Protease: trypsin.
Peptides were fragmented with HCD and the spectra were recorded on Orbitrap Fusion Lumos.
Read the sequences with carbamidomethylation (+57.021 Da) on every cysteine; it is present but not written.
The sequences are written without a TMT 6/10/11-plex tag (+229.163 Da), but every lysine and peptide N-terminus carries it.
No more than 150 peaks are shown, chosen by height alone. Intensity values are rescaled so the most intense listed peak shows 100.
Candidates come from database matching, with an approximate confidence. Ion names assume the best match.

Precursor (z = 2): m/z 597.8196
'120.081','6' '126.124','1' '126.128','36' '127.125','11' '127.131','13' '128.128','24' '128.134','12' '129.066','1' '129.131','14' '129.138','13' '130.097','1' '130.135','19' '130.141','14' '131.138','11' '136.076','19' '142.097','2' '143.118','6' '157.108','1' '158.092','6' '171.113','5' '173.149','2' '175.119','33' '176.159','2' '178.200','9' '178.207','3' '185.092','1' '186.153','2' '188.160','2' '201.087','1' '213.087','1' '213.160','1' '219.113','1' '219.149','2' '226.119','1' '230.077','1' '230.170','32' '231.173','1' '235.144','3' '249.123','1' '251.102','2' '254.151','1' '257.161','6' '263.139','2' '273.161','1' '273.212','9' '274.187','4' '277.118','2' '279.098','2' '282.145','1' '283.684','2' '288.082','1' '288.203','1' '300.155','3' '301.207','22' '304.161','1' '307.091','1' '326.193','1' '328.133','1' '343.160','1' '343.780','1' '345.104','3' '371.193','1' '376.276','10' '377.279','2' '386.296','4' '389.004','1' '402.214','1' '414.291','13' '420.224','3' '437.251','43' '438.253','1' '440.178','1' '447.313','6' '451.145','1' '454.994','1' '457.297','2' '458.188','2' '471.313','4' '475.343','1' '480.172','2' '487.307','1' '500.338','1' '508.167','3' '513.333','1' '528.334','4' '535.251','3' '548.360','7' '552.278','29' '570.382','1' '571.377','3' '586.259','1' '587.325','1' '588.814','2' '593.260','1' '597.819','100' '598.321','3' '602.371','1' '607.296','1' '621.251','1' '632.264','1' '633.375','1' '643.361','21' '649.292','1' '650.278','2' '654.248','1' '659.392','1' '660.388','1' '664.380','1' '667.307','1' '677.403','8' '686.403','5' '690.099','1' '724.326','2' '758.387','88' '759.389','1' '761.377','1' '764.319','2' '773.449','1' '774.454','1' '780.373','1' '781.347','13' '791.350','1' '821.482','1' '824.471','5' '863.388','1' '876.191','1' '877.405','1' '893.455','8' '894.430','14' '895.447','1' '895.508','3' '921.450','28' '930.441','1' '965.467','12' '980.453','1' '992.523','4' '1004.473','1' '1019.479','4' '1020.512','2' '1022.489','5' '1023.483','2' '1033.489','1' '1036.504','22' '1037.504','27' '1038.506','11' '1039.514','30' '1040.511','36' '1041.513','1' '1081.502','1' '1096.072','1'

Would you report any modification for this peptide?
None.

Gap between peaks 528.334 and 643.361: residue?
The gap is 115.027, which matches aspartate (D), residue mass 115.027.

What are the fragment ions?
y1 at 175.12; y2 at 274.19; y3 at 437.25; y4 at 552.28; y5 at 667.31; y6 at 724.33; y7 at 781.35; y8 at 894.43; b1 at 301.21; b2 at 414.29; b3 at 471.31; b4 at 528.33; b5 at 643.36; b6 at 758.39; b7 at 921.45; b8 at 1020.51; y1-H2O at 157.11; y1-NH3 at 158.09; y2-NH3 at 257.16; y3-NH3 at 420.22; y4-NH3 at 535.25; y5-H2O at 649.29; y5-NH3 at 650.28; y7-NH3 at 764.32; y8-NH3 at 877.41; a1 at 273.21; a2 at 386.30; a4 at 500.34; a7 at 893.46; a8 at 992.52; precursor-H2O²⁺ at 588.81; precursor²⁺ at 597.82; int IG-CO at 143.12; int IG at 171.11; int GGD at 230.08; int YV-CO at 235.14; int DY-CO at 251.10; int YV at 263.14; int DY at 279.10; int GDD at 288.08; int IGGD at 343.16; int GGDD at 345.10; int GDDY at 451.15; imm. Y at 136.08; tag ion at 230.17; reporter ion at 126.12; reporter ion at 126.13; reporter ion at 127.13; reporter ion at 127.13; reporter ion at 128.13; reporter ion at 128.13; reporter ion at 129.13; reporter ion at 129.14; reporter ion at 130.14; reporter ion at 130.14; reporter ion at 131.14; tag ion 13C at 231.17; y3 13C at 438.25; precursor²⁺ 13C at 598.32; b6 13C at 759.39

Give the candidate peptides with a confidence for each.
- AIGGDDYVR (confidence 99%)